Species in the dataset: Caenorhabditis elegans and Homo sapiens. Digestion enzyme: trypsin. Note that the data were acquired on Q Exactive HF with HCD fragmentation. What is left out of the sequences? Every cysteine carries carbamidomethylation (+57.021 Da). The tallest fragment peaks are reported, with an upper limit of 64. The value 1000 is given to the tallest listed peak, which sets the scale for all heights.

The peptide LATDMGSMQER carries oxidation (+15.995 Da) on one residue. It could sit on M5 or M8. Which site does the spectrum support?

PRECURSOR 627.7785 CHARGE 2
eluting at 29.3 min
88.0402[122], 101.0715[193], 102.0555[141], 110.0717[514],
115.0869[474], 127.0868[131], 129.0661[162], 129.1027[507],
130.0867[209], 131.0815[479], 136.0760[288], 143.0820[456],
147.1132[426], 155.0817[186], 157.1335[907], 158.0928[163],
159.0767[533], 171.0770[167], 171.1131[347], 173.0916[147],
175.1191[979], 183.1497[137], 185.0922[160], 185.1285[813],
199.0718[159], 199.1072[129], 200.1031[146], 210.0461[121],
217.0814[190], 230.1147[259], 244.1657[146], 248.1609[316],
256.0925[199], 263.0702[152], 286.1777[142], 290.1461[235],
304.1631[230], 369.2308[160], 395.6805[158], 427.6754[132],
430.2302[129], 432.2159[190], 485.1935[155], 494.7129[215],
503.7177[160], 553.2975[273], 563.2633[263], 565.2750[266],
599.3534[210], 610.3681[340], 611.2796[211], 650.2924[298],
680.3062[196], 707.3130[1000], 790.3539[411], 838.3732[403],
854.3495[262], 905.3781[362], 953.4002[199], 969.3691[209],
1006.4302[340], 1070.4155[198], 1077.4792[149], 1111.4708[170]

The modification lies on M5, hence LATDM[Oxidation]GSMQER. y4 at 563.2633, y5 at 650.2924 and y6 at 707.3130 will fit M5 but will not fit M8.

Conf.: 99%
Fragment ions: y6 at 707.3130; y1 at 175.1191; a2 at 157.1335; b2 at 185.1285; y7-CH4SO at 790.3539; y8-CH4SO at 905.3781; y9-CH4SO at 1006.4302; y5 at 650.2924; y4 at 563.2633; y7 at 854.3495; y2 at 304.1631; y8 at 969.3691; y9 at 1070.4155; imm(Q) at 101.0715; y3 at 432.2159; y1-NH3 at 158.0928; y7-CH4SO++ at 395.6805; y8++ at 485.1935; b3 at 286.1777; imm(E) at 102.0555; y7++ at 427.6754; imm(D) at 88.0402